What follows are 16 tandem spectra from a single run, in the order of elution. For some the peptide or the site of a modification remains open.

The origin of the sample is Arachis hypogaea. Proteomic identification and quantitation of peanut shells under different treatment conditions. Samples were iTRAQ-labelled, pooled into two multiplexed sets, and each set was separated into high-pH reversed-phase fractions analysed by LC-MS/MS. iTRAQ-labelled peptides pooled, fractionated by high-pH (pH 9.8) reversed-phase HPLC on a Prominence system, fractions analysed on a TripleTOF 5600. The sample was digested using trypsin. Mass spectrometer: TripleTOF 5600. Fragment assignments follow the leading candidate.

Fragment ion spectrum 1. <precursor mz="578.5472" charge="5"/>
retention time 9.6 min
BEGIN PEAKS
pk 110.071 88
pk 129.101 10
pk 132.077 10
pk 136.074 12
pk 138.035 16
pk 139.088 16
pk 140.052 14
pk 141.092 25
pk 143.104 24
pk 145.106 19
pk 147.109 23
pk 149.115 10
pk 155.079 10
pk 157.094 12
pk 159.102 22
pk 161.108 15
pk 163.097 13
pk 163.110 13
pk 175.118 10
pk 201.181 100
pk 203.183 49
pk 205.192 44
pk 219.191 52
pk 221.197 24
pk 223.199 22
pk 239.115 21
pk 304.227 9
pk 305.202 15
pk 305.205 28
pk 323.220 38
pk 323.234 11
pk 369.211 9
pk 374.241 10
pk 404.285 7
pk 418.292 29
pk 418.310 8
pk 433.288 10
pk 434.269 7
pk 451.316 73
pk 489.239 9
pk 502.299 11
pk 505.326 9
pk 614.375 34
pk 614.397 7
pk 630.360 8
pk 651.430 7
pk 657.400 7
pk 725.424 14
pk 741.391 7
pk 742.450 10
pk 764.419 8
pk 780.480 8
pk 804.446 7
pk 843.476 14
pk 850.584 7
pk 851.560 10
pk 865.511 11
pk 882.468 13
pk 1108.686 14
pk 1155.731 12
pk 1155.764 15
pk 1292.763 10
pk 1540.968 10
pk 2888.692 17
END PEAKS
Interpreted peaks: 451.316: y1, 614.375: y2, 742.450: y3, 843.476: y4, 418.292: b1, 850.584: b2, 1108.686: b4, 1540.968: b5, 725.424: y3-17, 2888.692: precursor, 369.211: internal PGLT, 110.071: Imm-H, 136.074: Imm-Y
Hits:
1) [iTRAQ8plex]-LK[iTRAQ8plex]EEK[iTRAQ8plex]PGLTHTQYK[iTRAQ8plex]	95%
Calculated monoisotopic mass: 2887.7206 Da | Precursor mass error: -7.3 ppm | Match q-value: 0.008

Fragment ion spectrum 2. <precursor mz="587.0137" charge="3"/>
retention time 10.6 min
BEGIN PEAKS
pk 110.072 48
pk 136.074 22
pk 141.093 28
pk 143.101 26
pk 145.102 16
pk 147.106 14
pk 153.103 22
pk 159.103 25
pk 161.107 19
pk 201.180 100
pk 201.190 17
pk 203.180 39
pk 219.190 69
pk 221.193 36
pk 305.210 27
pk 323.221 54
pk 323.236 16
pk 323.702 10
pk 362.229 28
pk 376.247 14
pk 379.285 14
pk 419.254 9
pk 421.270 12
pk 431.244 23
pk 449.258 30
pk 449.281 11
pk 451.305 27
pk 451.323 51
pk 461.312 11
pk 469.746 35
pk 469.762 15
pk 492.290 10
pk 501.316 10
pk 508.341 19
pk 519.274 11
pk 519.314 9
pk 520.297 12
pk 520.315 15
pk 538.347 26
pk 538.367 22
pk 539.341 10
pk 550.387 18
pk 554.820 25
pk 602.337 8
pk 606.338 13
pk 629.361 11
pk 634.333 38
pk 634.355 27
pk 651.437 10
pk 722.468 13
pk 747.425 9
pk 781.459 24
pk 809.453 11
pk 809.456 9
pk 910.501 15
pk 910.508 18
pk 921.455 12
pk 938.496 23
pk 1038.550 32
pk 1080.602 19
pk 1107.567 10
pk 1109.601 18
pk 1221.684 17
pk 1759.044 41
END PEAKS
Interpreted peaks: 451.323: y1, 538.347: y2, 651.437: y3, 722.468: y4, 461.312: b1, 323.702: b3^2, 809.456: b4, 938.496: b5, 469.746: b5^2, 1221.684: b8, 629.361: b3-17, 602.337: b8-18^2, 781.459: a4, 910.501: a5, 136.074: Imm-Y, 305.210: whole tag
Hits:
1) [iTRAQ8plex]-RGQYEVALSK[iTRAQ8plex]	99%
Calculated monoisotopic mass: 1758.0249 Da | Precursor mass error: -3.2 ppm | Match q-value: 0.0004

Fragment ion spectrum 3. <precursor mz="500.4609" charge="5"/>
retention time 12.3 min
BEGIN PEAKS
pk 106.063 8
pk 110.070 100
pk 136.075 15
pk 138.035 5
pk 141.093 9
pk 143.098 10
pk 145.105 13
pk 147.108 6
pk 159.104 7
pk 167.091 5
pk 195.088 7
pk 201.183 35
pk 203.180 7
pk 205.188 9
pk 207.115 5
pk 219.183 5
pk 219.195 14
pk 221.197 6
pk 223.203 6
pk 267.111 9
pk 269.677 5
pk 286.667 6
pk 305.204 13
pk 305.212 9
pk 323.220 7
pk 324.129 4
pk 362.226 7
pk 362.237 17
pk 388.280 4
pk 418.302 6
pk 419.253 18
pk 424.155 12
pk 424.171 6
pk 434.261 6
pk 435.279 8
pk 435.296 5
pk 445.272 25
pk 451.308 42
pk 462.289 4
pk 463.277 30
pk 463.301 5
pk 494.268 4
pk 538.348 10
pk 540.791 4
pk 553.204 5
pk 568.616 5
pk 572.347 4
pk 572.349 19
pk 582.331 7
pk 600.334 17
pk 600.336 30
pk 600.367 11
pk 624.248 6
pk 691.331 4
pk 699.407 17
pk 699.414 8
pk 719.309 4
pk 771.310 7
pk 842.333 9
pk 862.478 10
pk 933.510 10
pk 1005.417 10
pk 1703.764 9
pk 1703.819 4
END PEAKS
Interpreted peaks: 538.348: y2, 269.677: y2^2, 362.237: b1, 463.277: b2, 600.336: b3, 699.407: b4, 862.478: b5, 933.510: b6, 540.791: b7^2, 1703.819: b13, 568.616: b13^3, 445.272: b2-18, 582.331: b3-18, 435.279: a2, 572.347: a3, 167.091: internal HG-28, 195.088: internal HG, 267.111: internal EH, 324.129: internal EHG, 424.155: internal HGND, 110.070: Imm-H, 136.075: Imm-Y, 305.212: whole tag
Hits:
1) [iTRAQ8plex]-GTHVYAFAEHGNDLGSSK[iTRAQ8plex]	99%
Calculated monoisotopic mass: 2497.2811 Da | Precursor mass error: -5.2 ppm | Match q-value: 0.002

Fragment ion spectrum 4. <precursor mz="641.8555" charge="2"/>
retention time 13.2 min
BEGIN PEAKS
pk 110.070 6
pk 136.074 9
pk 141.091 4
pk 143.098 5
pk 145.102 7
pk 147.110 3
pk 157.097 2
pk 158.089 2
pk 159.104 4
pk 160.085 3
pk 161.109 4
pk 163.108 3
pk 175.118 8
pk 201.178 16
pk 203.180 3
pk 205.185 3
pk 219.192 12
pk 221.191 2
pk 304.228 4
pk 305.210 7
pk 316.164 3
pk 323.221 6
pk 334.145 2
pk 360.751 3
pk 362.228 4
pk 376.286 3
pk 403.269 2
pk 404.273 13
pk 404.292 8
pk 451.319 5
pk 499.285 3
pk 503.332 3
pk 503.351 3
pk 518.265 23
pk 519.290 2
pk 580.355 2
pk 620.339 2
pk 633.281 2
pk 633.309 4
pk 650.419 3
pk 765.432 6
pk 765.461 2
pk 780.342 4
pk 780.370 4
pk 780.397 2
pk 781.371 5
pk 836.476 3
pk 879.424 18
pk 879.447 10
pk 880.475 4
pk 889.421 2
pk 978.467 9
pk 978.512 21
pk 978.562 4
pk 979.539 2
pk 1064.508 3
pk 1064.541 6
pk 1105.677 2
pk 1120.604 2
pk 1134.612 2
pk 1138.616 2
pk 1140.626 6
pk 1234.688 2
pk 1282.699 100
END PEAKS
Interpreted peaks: 175.118: y1, 518.265: y5, 633.281: y6, 780.370: y7, 879.424: y8, 404.273: b1, 503.351: b2, 650.419: b3, 765.432: b4, 836.476: b5, 158.089: y1-17, 316.164: y3-17, 376.286: a1, 1282.699: precursor, 305.210: whole tag
Hits:
1) [iTRAQ8plex]-VVFDANTGR	99%
Calculated monoisotopic mass: 1281.6984 Da | Precursor mass error: -1.5 ppm | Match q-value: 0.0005

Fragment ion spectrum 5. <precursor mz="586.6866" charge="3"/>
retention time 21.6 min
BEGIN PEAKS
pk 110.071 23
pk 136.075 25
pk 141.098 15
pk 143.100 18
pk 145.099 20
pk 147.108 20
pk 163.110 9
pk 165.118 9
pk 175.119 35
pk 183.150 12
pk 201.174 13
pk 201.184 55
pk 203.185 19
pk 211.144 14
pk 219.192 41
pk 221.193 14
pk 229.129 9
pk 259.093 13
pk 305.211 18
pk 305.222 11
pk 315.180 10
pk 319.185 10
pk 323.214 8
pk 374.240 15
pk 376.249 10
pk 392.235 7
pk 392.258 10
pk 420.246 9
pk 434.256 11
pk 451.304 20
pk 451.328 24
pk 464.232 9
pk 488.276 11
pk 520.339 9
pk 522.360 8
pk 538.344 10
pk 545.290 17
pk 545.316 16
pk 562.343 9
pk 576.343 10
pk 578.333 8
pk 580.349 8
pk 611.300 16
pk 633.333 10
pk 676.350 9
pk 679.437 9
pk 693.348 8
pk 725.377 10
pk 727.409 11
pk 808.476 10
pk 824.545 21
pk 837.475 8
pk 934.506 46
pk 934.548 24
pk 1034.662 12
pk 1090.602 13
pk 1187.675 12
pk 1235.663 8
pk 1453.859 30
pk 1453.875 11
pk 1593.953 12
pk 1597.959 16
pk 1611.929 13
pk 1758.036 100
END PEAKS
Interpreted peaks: 175.119: y1, 464.232: y4, 611.300: y5, 837.475: y7, 934.506: y8, 824.545: b2, 1034.662: b4, 229.129: y2-17, 305.211: whole tag
Hits:
1) [iTRAQ8plex]-SK[iTRAQ8plex]PIIFSMAR	90%
Calculated monoisotopic mass: 1757.0483 Da | Precursor mass error: -5.9 ppm | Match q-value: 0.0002

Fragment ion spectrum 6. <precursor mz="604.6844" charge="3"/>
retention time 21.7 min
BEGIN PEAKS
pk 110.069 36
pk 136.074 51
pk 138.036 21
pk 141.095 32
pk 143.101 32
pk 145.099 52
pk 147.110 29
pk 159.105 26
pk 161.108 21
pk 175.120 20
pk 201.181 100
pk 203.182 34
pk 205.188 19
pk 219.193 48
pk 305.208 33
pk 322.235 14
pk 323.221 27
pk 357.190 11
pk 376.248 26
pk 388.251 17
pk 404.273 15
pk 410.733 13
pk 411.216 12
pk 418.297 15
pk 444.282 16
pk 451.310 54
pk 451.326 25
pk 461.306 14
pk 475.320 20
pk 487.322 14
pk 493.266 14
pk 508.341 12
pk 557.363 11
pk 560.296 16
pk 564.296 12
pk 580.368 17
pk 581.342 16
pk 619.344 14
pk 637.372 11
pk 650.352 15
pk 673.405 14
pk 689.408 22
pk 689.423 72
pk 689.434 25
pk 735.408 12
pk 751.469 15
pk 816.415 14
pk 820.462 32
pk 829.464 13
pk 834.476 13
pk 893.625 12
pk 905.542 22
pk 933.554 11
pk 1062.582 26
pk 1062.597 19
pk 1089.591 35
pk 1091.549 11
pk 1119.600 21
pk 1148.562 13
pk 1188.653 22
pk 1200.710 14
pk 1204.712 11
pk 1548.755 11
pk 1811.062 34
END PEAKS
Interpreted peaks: 451.326: y1, 580.368: y2, 461.306: b1, 689.423: b3, 820.462: b4, 410.733: b4^2, 933.554: b5, 1062.597: b6, 1119.600: b7, 557.363: b2-17
Hits:
1) [iTRAQ8plex]-RIDMIEGLEK[iTRAQ8plex]	99%
Calculated monoisotopic mass: 1811.0436 Da | Precursor mass error: -6.8 ppm | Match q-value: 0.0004

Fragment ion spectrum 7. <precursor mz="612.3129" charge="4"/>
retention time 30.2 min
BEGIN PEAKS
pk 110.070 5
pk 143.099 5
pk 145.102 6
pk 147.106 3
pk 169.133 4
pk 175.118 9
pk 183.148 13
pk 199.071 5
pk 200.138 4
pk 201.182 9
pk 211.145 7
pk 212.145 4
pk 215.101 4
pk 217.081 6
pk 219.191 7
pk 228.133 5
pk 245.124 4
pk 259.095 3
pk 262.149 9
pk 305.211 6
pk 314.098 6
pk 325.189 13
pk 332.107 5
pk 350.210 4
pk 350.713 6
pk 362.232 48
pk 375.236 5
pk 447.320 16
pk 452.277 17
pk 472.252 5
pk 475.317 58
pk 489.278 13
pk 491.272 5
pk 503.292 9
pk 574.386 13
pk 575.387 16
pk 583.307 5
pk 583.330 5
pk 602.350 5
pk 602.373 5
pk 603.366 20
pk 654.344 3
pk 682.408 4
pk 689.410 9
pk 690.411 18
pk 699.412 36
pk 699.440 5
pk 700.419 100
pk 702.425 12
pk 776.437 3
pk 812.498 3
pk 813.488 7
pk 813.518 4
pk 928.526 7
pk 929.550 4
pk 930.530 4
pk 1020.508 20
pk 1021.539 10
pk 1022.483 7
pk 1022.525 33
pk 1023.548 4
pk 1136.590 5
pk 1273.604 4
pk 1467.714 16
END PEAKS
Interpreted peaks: 175.118: y1, 503.292: y5, 1273.604: y11, 1467.714: y13, 452.277: b1, 654.344: b3, 110.070: Imm-H, 305.211: whole tag
Hits:
1) [iTRAQ8plex]-FMAEPVPPHEEFIDGVATR	70%
Another precursor seems to contribute: [iTRAQ8plex]-GIVDSEDLPLNISR (3+), giving 262.149: y2, 375.236: y3, 475.317: b2, 489.278: y4, 574.386: b3, 689.410: b4, 699.412: y6, 776.437: b5, 812.498: y7, 1020.508: b7

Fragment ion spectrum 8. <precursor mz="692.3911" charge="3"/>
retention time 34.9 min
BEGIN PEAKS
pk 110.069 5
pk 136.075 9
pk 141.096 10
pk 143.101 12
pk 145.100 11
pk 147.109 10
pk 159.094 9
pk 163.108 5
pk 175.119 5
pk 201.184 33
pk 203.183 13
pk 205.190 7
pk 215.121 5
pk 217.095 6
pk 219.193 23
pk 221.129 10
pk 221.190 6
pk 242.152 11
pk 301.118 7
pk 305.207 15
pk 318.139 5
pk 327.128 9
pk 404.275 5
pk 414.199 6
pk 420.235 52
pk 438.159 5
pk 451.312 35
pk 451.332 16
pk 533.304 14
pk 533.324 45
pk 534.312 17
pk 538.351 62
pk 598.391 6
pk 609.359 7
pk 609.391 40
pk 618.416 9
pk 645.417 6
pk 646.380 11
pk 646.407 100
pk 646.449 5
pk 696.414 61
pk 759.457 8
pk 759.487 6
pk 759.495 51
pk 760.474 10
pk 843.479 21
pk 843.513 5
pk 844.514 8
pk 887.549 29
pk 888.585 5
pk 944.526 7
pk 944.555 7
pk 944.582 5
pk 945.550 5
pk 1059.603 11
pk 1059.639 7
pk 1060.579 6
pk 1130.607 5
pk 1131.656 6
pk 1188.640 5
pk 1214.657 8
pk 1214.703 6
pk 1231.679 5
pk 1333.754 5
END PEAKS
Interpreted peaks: no assignments
Hits: not identified

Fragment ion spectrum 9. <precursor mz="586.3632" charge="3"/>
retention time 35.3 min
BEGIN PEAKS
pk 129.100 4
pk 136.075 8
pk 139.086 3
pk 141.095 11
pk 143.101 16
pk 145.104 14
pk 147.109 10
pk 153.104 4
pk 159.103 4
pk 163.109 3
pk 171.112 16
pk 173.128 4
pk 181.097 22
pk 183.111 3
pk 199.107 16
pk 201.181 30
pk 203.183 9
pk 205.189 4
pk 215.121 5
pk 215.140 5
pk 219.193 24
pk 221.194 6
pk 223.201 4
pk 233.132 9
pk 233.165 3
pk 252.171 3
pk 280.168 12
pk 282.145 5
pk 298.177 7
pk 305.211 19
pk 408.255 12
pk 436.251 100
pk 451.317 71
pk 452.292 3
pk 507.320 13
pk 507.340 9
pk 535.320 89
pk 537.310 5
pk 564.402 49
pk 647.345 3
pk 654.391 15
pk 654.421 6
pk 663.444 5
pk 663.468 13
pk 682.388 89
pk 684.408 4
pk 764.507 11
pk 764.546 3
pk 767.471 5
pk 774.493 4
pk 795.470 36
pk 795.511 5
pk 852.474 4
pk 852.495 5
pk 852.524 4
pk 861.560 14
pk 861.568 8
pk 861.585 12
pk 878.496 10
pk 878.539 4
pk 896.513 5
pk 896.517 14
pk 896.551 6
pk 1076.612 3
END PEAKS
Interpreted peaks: 451.317: y1, 564.402: y2, 663.468: y3, 861.568: y5, 436.251: b1, 535.320: b2, 682.388: b3, 795.470: b4, 896.517: b5, 1076.612: b7-18, 408.255: a1, 507.320: a2, 654.391: a3, 767.471: a4, 171.112: internal TP-28, 181.097: internal TP-18, 199.107: internal TP, 215.140: internal LT, 298.177: internal PTV, 305.211: whole tag
Hits:
1) [iTRAQ8plex]-MVFLTPTVIK[iTRAQ8plex]	99%
Calculated monoisotopic mass: 1756.0782 Da | Precursor mass error: -5.9 ppm | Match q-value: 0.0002

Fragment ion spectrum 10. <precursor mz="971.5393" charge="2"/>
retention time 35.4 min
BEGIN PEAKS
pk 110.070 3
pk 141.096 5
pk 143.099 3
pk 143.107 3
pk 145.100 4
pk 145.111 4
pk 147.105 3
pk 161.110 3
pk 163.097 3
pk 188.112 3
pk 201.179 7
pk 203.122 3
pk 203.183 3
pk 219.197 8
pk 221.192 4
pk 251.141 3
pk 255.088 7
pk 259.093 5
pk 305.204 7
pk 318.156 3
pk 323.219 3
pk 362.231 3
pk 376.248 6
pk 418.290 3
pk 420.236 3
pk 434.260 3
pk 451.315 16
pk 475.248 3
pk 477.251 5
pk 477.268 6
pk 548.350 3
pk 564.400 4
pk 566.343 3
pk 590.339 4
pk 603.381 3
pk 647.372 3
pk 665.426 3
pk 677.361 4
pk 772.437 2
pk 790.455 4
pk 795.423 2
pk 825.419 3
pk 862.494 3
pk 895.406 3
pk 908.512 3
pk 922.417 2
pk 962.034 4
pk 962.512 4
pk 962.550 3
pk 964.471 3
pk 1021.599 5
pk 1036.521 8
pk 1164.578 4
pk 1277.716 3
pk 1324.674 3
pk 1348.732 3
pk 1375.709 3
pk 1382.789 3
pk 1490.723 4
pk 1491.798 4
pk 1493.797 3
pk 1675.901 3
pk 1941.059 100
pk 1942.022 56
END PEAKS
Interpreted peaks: 451.315: y1, 566.343: y2, 362.231: b1, 590.339: b3, 790.455: b5, 1036.521: b7, 1164.578: b8, 772.437: b5-18
Hits:
1) [iTRAQ8plex]-GDLSIMDQLVDK[iTRAQ8plex]	99%
Calculated monoisotopic mass: 1941.0702 Da | Precursor mass error: -3.2 ppm | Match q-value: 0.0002

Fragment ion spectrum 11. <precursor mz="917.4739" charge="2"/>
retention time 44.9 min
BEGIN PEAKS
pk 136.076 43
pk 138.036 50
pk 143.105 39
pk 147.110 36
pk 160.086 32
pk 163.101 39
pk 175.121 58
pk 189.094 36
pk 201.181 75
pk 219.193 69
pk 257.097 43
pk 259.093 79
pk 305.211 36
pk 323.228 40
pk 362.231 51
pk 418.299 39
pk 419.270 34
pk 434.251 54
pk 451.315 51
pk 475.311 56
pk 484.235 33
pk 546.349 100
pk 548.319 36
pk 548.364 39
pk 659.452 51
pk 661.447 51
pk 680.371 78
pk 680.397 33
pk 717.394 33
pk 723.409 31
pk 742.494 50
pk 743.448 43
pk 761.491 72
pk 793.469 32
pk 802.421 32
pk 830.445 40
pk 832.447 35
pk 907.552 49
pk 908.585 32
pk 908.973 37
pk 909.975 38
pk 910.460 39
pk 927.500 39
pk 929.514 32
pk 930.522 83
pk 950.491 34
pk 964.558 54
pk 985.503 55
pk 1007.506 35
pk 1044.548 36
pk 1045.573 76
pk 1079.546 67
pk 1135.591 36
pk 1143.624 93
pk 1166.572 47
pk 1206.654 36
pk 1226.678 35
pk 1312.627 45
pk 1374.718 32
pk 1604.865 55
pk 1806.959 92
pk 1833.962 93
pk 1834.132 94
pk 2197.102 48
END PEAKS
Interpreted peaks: no assignments
Hits: unknown

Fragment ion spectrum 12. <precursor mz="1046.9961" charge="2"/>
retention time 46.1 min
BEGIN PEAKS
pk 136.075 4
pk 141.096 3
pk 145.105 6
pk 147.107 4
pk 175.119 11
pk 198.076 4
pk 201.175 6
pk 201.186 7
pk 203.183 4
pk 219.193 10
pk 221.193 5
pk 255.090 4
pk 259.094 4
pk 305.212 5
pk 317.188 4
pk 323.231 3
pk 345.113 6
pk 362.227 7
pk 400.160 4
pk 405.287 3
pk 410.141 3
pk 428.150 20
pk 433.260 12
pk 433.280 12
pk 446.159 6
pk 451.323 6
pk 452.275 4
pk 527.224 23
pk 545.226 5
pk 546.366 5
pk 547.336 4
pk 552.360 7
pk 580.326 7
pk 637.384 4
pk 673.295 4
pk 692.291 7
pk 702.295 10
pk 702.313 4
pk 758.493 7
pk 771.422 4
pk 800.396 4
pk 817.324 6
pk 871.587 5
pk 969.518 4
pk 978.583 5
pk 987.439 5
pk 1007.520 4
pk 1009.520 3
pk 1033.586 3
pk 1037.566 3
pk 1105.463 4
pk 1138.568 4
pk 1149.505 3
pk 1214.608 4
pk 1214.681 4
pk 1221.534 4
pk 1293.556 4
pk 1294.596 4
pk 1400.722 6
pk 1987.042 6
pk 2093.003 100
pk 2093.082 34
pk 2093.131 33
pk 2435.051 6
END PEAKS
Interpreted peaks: 175.119: y1, 1149.505: y9, 1293.556: y11, 433.280: b2, 136.075: Imm-Y, 305.212: whole tag
Hits:
1) [iTRAQ8plex]-GAFGYGSYFSLSMMDR	90%
Calculated monoisotopic mass: 2091.9701 Da | Precursor mass error: +3.6 ppm | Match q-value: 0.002

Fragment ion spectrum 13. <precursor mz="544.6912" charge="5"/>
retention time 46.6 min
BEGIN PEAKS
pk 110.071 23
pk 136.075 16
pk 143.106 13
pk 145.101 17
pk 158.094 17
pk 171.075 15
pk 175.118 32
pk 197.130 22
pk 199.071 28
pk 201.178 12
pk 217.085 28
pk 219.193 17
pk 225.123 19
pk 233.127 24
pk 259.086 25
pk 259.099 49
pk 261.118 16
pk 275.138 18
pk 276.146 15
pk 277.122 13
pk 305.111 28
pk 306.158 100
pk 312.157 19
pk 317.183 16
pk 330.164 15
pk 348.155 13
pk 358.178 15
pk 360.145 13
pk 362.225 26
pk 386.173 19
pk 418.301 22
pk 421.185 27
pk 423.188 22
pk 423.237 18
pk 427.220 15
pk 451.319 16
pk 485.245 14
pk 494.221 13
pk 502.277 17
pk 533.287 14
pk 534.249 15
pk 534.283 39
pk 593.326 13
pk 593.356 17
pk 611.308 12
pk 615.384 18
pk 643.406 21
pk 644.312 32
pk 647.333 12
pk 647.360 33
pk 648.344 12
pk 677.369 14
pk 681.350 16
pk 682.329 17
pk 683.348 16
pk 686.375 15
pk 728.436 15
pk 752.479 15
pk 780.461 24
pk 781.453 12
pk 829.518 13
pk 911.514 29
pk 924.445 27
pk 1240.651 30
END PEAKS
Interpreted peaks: 175.118: y1, 423.237: y3, 924.445: y8, 418.301: b1, 643.406: b4, 780.461: b5, 911.514: b6, 686.375: b10^2, 158.094: y1-17, 1240.651: b9-18, 677.369: b10-18^2, 752.479: a5, 306.158: internal PAH, 348.155: internal PYS, 534.249: internal PAHMP, 110.071: Imm-H, 136.075: Imm-Y
Hits:
1) [iTRAQ8plex]-IGPAHMPYSLLLPTSDEGLTFR	90%
Calculated monoisotopic mass: 2718.4358 Da | Precursor mass error: -5.9 ppm | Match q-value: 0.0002

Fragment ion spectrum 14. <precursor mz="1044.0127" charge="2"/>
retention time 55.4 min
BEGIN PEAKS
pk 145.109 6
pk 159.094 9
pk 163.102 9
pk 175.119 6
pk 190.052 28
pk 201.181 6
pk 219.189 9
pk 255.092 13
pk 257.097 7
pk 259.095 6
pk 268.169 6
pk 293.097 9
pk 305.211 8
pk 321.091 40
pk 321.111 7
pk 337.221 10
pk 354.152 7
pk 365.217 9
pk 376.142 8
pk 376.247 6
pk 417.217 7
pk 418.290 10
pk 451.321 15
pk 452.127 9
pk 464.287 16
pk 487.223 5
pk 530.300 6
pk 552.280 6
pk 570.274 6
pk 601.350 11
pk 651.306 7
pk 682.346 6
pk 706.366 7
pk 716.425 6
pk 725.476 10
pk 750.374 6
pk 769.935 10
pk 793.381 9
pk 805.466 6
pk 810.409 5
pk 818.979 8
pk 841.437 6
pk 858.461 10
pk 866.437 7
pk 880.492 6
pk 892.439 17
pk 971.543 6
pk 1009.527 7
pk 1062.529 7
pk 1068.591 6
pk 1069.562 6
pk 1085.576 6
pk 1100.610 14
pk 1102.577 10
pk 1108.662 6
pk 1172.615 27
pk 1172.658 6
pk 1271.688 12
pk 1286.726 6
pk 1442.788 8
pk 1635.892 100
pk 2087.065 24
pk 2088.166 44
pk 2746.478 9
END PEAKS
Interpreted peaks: 175.119: y1, 417.217: y3, 530.300: y4, 601.350: y5, 971.543: y8, 1085.576: y9, 1172.615: y10, 1271.688: y11, 1635.892: y15, 190.052: b1, 321.091: b2, 452.127: b3, 257.097: b2-64, 293.097: a2, 464.287: internal PPGLV
Hits:
1) [Acetyl]-M[Oxidation]MMPPGLVSNLQEALQNR	90%
2) [Acetyl]-MM[Oxidation]MPPGLVSNLQEALQNR	10%
The fragments leave the site open.
Calculated monoisotopic mass: 2086.0010 Da | Precursor mass error: +4.7 ppm | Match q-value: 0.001

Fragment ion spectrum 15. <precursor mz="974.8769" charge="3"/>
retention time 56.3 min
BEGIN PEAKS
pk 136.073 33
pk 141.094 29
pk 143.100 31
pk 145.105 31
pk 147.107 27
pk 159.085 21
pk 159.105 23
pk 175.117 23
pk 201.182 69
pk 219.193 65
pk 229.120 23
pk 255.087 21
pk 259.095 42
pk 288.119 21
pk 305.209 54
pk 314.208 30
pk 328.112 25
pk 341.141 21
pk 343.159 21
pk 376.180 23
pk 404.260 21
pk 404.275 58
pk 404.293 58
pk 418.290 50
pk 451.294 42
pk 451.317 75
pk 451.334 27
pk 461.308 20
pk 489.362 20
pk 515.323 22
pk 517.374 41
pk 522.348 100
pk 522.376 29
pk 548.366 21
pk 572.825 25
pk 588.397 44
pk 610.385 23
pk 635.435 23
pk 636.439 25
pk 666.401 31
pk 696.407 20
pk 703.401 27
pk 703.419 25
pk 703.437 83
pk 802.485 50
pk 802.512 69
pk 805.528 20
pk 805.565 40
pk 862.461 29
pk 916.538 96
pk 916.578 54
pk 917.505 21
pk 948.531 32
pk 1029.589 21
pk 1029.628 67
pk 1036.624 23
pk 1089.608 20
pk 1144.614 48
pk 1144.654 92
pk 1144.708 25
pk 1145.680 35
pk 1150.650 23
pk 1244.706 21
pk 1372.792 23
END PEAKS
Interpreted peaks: 451.317: y1, 522.348: y2, 635.435: y3, 805.528: y5, 1150.650: y8, 404.275: b1, 517.374: b2, 588.397: b3, 703.437: b4, 802.485: b5, 916.538: b6, 1029.628: b7, 1144.654: b8, 916.578: y6-18, 489.362: a2, 288.119: internal ESA, 343.159: internal NID, 305.209: whole tag
Hits:
1) [iTRAQ8plex]-VIADVNIDVESAEIDTEGLIAK[iTRAQ8plex]	99%
Calculated monoisotopic mass: 2921.6059 Da | Precursor mass error: +1.0 ppm | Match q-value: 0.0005

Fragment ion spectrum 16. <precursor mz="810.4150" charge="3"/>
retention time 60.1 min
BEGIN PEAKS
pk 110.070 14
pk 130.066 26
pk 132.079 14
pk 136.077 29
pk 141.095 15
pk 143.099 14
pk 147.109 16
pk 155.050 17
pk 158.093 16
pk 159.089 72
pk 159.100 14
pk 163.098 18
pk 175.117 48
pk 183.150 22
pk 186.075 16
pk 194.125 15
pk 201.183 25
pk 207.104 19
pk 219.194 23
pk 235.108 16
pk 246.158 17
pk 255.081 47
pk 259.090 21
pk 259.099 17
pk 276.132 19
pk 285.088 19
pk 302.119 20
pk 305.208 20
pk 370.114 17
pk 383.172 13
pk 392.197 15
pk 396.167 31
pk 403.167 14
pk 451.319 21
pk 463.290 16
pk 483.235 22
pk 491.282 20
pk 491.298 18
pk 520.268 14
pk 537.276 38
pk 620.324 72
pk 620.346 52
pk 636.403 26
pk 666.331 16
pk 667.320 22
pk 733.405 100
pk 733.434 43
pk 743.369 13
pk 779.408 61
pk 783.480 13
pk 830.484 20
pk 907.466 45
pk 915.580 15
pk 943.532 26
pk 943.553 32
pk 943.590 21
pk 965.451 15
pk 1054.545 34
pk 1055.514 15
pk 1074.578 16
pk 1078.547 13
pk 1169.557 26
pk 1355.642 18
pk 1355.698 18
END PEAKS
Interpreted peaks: 175.117: y1, 246.158: y2, 537.276: y4, 666.331: y5, 779.408: y6, 907.466: y7, 1054.545: y8, 1169.557: y9, 1355.642: y10, 491.298: b1, 620.324: b2, 733.405: b3, 830.484: b4, 943.553: b5, 1074.578: b6, 158.093: y1-17, 392.197: y3-17, 463.290: a1, 235.108: internal YA, 136.077: Imm-Y, 159.089: Imm-W
Hits:
1) [iTRAQ8plex]-WELPLMWDFQLEQYAR	99%
Calculated monoisotopic mass: 2428.2192 Da | Precursor mass error: +1.6 ppm | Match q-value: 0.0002